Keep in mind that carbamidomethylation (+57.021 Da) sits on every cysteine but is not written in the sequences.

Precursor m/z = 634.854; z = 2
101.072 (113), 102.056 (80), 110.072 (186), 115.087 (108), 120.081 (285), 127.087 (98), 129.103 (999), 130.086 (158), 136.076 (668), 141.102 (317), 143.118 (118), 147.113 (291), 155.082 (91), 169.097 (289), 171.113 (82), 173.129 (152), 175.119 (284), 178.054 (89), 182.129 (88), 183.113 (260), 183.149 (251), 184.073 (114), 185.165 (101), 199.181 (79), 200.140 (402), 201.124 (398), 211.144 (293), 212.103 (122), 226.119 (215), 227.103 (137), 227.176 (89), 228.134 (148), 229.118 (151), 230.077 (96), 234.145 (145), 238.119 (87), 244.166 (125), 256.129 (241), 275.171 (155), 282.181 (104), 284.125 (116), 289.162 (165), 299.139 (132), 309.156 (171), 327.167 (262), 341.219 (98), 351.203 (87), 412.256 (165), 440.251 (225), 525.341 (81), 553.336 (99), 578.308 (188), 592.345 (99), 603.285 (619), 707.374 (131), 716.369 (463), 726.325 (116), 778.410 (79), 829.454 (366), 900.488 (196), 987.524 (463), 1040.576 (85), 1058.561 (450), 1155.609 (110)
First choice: LPASALLGQENR
Assignment confidence: 0.99
Elemental formula: C54H93N17O18
Share of listed intensity explained: 41%
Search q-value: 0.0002
Observed mass: 1267.693 Da
Stretches of unproven order: G8-E10
Peaks accounted for:
101.072: imm Q
102.056: imm E
175.119: y1
183.149: a2
211.144: b2
238.119: internal-PAS-H2O
256.129: internal-PAS
282.181: b3
289.162: y2
327.167: internal-PASA
351.203: b4-H2O
412.256: a5
440.251: b5
525.341: a6
553.336: b6
578.308: y11++
603.285: y5
716.369: y6
829.454: y7
900.488: y8
987.524: y9
1058.561: y10
1155.609: y11
Probably co-isolated: VAKPNSTPEKPQYYGPADFGIGAK (4+, m/z 634.58): y1 147.113, b2 171.113, y3 275.171, y6 592.345, y7 707.374, y8 778.410

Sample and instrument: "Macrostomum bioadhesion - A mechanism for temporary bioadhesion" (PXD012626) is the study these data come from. This sample is of Macrostomum lignano origin. Sample conditions: strain: DV1; material: tail tissue; extract: deglycosylated. Digestion protease: trypsin. For these measurements the instrument was Q Exactive and fragmentation was done by HCD.